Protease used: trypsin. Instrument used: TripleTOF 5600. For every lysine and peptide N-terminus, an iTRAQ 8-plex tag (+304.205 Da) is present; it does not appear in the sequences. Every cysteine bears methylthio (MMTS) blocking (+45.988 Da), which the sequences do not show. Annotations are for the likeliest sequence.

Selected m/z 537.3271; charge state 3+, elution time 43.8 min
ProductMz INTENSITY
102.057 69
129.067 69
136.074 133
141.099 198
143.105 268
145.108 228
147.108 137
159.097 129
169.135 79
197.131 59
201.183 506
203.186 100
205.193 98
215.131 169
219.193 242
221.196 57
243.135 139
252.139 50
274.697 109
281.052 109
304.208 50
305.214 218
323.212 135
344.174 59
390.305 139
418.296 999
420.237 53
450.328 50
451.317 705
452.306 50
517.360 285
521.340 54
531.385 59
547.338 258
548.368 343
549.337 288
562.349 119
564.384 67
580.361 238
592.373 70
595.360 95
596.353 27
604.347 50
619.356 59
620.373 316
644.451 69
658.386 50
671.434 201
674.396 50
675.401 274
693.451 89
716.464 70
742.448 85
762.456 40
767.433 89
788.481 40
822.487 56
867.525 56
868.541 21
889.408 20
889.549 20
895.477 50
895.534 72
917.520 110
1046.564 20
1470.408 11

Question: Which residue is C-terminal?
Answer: Residue: lysine (K).

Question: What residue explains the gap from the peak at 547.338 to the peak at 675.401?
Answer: The match is glutamine (Q): gap 128.063, residue mass 128.059.

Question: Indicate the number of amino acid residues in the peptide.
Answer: The peptide has 8 residues.

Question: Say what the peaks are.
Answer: y1 451.317; y2 580.361; y3 693.451; y4 822.487; b1 418.296; b2 547.338; b3 675.401; b4 788.481; b5 917.520; y2-H2O 562.349; a1 390.305; intact tag 305.214

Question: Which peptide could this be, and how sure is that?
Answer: {"LEQLELEK": "99%"}

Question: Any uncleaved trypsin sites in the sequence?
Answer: None present.

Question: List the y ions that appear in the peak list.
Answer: y1, y2, y3 and y4.